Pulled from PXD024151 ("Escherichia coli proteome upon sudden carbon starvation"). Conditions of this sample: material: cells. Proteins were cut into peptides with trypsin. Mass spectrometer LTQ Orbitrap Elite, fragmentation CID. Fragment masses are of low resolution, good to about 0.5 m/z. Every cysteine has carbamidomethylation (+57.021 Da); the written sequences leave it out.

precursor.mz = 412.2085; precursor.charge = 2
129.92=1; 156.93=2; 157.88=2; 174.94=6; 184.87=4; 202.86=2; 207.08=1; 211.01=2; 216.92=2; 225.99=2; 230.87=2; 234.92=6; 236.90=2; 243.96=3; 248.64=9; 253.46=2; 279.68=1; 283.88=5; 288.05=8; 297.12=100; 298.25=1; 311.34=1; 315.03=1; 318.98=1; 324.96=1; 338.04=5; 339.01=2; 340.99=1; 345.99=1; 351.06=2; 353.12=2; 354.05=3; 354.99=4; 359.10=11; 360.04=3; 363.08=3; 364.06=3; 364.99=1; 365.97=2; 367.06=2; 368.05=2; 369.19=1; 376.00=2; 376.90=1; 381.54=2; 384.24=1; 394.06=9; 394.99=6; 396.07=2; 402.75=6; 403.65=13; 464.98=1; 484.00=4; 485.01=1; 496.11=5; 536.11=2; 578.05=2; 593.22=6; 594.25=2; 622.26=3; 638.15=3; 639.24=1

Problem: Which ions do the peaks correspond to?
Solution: y1 (174.94) | y2 (288.05) | y3 (359.10) | y4 (496.11) | y4²⁺ (248.64) | y5 (593.22) | y5²⁺ (297.12) | b2 (230.87) | y1-NH3 (157.88) | a2 (202.86) | y3+i (360.04) | y5+i (594.25)

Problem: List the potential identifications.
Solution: DDPHALR
P(correct): 99%

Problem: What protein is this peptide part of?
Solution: Molybdopterin molybdenumtransferase (moeA, P12281), residues 228 to 234.

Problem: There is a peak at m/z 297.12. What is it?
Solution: That's y5²⁺ at m/z 297.12, in other words the last 5 residues (PHALR), charge 2+.